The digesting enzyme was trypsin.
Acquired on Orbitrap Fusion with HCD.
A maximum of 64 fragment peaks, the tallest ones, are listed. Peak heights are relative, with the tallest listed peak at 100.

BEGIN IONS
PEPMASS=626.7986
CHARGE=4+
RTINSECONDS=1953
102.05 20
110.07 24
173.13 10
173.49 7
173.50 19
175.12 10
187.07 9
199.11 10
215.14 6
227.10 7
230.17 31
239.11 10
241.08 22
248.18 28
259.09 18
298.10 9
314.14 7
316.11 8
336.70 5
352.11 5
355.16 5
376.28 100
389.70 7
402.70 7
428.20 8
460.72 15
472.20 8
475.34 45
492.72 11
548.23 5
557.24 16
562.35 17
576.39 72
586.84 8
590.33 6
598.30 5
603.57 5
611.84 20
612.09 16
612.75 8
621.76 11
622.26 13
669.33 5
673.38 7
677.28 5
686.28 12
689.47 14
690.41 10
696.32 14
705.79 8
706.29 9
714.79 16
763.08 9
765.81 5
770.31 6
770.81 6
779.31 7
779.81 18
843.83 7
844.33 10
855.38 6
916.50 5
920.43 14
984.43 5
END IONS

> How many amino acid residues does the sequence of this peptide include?
20 residues long.

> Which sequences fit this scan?
HTHHGLGDEEEEGEEEITVK[TMT6plex] (prob. 99%)

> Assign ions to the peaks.
376.28 -> y1 +K[TMT6plex] | 475.34 -> y2 +V | 576.39 -> y3 +T | 689.47 -> y4 +I | 239.11 -> b2 +HT | 855.38 -> b8 | 428.20 -> b8 2+ | 984.43 -> b9 +E | 492.72 -> b9 2+ | 557.24 -> b10 2+ +E | 621.76 -> b11 2+ +E | 686.28 -> b12 2+ +E | 714.79 -> b13 2+ +G | 779.31 -> b14 2+ +E | 843.83 -> b15 2+ +E | 677.28 -> b18 3+ +EIT | 548.23 -> b10-H2O 2+ | 612.75 -> b11-H2O 2+ | 705.79 -> b13-H2O 2+ | 770.31 -> b14-H2O 2+ | 187.07 -> int EG | 215.14 -> int IT | 241.08 -> int EE-H2O | 259.09 -> int EE | 298.10 -> int EEG-H2O | 316.11 -> int EEG | 102.05 -> E immonium | 110.07 -> H immonium | 230.17 -> cleaved tag | 622.26 -> b11 2+ 13C | 706.29 -> b13-H2O 2+ 13C | 770.81 -> b14-H2O 2+ 13C | 844.33 -> b15 2+ 13C

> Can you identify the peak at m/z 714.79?
That's b13 2+ at m/z 714.79, in other words the first 13 residues (HTHHGLGDEEEEG), charge 2+.

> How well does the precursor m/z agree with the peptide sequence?
Taking 626.7989 as the calculated m/z, the error equals -0.5 ppm.